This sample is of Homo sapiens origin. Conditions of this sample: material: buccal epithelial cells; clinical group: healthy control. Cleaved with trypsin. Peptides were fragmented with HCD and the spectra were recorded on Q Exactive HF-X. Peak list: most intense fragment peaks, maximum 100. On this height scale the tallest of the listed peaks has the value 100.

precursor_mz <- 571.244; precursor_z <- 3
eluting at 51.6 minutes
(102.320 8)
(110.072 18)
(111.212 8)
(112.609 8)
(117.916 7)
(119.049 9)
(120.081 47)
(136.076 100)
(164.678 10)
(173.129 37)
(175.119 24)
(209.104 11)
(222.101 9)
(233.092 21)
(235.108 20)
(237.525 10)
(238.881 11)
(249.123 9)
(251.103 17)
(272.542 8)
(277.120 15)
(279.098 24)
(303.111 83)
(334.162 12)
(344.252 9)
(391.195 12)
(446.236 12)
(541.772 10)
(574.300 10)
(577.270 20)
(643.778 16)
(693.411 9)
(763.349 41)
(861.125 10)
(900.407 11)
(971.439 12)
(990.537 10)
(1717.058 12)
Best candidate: YDFEADAHWWSER
Conf.: confident
Matched intensity: 52% | Bonds covered: 8 of 12 | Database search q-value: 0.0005
Assignments: 175.12 -> y1 | 391.20 -> y3 | 577.27 -> y4 | 763.35 -> y5 | 900.41 -> y6 | 971.44 -> y7 | 643.78 -> y10^2 | 279.10 -> b2 | 251.10 -> a2 | 209.10 -> AH internal | 249.12 -> FE-28 internal | 277.12 -> FE internal | 110.07 -> imm. H | 120.08 -> imm. F | 136.08 -> imm. Y